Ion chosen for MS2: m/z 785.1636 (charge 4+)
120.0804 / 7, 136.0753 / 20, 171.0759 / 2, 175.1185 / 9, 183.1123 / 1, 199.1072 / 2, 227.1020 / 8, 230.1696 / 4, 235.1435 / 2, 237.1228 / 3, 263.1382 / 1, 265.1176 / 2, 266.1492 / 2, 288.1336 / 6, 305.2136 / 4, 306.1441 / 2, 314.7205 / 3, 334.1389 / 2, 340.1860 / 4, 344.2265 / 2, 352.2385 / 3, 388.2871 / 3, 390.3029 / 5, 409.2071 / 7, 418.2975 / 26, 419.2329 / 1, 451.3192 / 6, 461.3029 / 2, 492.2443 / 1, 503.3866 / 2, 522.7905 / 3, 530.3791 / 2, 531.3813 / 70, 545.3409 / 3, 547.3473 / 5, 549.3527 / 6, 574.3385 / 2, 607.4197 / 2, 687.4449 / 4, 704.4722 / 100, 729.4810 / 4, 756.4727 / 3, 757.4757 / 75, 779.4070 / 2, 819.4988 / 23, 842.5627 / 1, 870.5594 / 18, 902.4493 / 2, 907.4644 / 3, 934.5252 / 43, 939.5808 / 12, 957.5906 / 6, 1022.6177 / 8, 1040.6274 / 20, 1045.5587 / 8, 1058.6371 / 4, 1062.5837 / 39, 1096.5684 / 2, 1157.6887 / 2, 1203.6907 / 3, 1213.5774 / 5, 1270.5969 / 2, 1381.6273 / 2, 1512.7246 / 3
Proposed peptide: (tmtpro)-IIPEISTYVGTFLEGC(triox)QDDPK(tmtpro)R, 0.90
Modifications: a TMTpro tag on the N-terminus, trioxidation on C16 and a TMTpro tag on K21 | Theoretical neutral mass: 3136.6248 Da | Explained intensity: 87% | Cleavages seen: 15 of 21 | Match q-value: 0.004 | Organism: Mus musculus | Precursor neutral mass: 3136.625 Da
Fragment ions: y1 175.1185, y2 607.4197, y3 704.4722, y4 819.4988, y5 934.5252, y6 1062.5837, y7 1213.5774, y8 1270.5969, y10 1512.7246, b1 418.2975, b2 531.3813, b4 757.4757, b5 870.5594, b6 957.5906, b7 1058.6371, y3-NH3 687.4449, y3-NH3^2 344.2265, y6-NH3 1045.5587, y6-H2O^2 522.7905, y9-H2O 1381.6273, b6-H2O 939.5808, b7-H2O 1040.6274, b8-H2O 1203.6907, a1 390.3029, a2 503.3866, a4 729.4810, a5 842.5627, int PE-CO 199.1072, int PE 227.1020, int YV-CO 235.1435, int TY-CO 237.1228, int YV 263.1382, int TY 265.1176, int GTF-H2O 288.1336, int GTF 306.1441, int IPE 340.1860, Imm-F 120.0804, Imm-Y 136.0753, whole tag 305.2136

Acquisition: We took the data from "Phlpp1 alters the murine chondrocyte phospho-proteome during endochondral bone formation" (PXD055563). Sampled organism(s): Mus musculus. The sample: material: chondrocytes; extract: total protein (unenriched); fraction: 11. Peptides were produced with trypsin as the protease. Note that the instrument was Orbitrap Fusion Lumos.